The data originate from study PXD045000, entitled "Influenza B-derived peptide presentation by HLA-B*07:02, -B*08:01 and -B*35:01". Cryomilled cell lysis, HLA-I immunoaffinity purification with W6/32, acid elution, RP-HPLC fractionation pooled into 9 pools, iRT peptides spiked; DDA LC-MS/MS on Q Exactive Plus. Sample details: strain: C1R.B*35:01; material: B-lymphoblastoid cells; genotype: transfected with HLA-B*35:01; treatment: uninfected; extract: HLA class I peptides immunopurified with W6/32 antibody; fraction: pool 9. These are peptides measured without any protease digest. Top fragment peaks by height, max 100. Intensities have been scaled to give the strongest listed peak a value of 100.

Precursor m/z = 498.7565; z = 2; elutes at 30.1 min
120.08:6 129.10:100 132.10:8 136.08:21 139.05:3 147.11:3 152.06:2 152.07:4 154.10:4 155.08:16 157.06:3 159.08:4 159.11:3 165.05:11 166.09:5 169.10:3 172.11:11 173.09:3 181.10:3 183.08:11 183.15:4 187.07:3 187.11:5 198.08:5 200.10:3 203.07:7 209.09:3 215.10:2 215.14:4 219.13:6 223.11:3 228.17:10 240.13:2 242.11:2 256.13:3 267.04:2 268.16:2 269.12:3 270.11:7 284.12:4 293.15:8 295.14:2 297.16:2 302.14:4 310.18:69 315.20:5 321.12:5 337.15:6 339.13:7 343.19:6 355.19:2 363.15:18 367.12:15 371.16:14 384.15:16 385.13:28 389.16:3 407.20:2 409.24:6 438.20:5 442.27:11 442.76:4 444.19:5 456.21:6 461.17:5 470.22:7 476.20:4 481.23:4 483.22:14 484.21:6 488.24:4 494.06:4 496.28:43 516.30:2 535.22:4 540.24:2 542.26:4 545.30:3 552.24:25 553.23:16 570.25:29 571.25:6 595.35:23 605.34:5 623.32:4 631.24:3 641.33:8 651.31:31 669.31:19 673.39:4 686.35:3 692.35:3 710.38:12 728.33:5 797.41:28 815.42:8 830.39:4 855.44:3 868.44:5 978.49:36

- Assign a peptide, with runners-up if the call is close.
  QASDVSVKY (prob. 0.99)

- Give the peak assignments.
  [(310.18, "y2"), (496.28, "y4"), (570.25, "b6-H2O"), (797.41, "y7"), (385.13, "b4-NH3"), (595.35, "y5"), (136.08, "imm. Y"), (669.31, "b7-H2O"), (384.15, "b4-H2O"), (483.22, "b5-H2O"), (710.38, "y6"), (183.08, "b2-NH3"), (172.11, "a2"), (228.17, "internal VK"), (815.42, "b8"), (293.15, "y2-NH3"), (203.07, "internal SD"), (270.11, "b3-NH3"), (484.21, "b5-NH3"), (409.24, "y3"), (187.11, "internal VS"), (868.44, "y8"), (315.20, "internal SVK"), (284.12, "internal SDV-H2O"), (302.14, "internal SDV"), (159.08, "internal AS"), (200.10, "b2"), (389.16, "internal SDVS"), (159.11, "internal VS-CO"), (269.12, "b3-H2O"), (169.10, "internal VS-H2O"), (215.10, "internal DV")]

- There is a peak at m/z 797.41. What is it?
  The annotation at m/z 797.41 is y7, which stands for the last 7 residues (SDVSVKY), charge 1+.

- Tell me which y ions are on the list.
  y2, y3, y4, y5, y6, y7 and y8.

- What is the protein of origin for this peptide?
  Nucleoprotein TPR (TPR, P12270), residues 170 to 178.